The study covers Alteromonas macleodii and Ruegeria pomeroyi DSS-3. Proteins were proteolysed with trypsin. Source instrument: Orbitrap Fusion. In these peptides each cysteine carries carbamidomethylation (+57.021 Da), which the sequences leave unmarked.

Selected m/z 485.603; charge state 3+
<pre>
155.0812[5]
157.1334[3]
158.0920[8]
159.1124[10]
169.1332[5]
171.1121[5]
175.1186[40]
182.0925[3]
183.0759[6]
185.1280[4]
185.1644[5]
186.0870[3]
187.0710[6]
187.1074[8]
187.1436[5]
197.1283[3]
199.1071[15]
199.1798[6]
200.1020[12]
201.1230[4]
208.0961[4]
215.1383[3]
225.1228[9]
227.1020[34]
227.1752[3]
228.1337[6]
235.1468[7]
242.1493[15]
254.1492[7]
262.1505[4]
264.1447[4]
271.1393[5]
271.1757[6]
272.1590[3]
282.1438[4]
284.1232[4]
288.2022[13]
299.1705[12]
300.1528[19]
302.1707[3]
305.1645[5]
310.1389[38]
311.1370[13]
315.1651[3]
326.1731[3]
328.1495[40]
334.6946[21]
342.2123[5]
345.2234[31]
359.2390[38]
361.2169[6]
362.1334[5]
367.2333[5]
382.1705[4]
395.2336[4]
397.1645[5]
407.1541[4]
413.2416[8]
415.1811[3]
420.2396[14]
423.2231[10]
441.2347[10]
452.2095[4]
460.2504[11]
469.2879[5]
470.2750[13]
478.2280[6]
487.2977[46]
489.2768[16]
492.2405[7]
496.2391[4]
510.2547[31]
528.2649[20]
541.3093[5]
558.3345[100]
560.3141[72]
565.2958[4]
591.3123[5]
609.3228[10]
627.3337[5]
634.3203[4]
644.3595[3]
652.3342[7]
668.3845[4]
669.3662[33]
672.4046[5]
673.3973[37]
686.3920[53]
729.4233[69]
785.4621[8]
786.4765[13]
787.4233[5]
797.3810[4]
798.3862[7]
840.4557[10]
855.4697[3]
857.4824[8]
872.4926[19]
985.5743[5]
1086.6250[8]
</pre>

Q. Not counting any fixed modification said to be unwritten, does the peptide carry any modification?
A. None to report.

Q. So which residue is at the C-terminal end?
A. Arginine, symbol R.

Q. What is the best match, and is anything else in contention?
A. AAPETISVQAQALR, 0.99

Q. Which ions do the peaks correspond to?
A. 175.1186: y1+ +R, 288.2022: y2+ +L, 359.2390: y3+ +A, 487.2977: y4+ +Q, 558.3345: y5+ +A, 686.3920: y6+ +Q, 785.4621: y7+ +V, 872.4926: y8+ +S, 985.5743: y9+ +I, 1086.6250: y10+ +T, 158.0920: y1-NH3+, 271.1757: y2-NH3+, 342.2123: y3-NH3+, 469.2879: y4-H2O+, 470.2750: y4-NH3+, 541.3093: y5-NH3+, 669.3662: y6-NH3+, 855.4697: y8-NH3+, 452.2095: b5-H2O+, 565.2958: b6-H2O+, 652.3342: b7-H2O+, 271.1393: int AQA, 299.1705: int VQA, 302.1707: int TIS, 310.1389: int PET-H2O, 315.1651: int SVQ, 328.1495: int PET, 441.2347: int PETI, 528.2649: int PETIS, 627.3337: int PETISV

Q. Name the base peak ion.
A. Ion: y5+. m/z: 558.3345. Corresponds to the last 5 residues (AQALR), charge 1+.

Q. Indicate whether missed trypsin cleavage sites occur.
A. Missed cleavages: none.